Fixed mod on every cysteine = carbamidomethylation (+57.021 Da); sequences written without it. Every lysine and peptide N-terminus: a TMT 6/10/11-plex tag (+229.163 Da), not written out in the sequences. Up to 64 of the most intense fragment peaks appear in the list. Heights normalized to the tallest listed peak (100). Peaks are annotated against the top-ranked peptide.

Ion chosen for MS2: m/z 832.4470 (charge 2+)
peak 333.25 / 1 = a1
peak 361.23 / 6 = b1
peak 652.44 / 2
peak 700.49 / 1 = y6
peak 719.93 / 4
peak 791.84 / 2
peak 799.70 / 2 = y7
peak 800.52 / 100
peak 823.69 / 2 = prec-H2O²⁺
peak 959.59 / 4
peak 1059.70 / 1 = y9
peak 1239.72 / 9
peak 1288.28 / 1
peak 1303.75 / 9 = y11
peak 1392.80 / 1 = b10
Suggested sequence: MPM[+15.9949]FIVNTNVPR
Confidence: highly likely
Next best: n/a
Chemical formula: C71[13C]4H123N18[15N]O19S2
Calculated monoisotopic mass: 1662.8789 Da
Cleavages seen: 5 of 11
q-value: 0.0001
Protein: Macrophage migration inhibitory factor (MIF, P14174)
Protein positions: 1-12
Precursor neutral mass: 1662.879 Da
Order taken from the database: P2-M3, F4-I5, N7-V10, P11-R12

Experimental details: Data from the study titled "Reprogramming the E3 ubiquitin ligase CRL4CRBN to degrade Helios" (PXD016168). Organism of origin: Homo sapiens. Conditions of this sample: run type: fraction series; strain: Jurkat; material: cells; health: T-cell acute lymphoblastic leukemia cell line; time: 4 hours; tmt channels: vehicle (DMSO) x3, ALV1 1 µM, ALV2 1 µM; fraction: 8. The digestion used trypsin. MS2 spectra: CID, acquired on Orbitrap Fusion Lumos. Fragment m/z values are accurate only to about 0.5.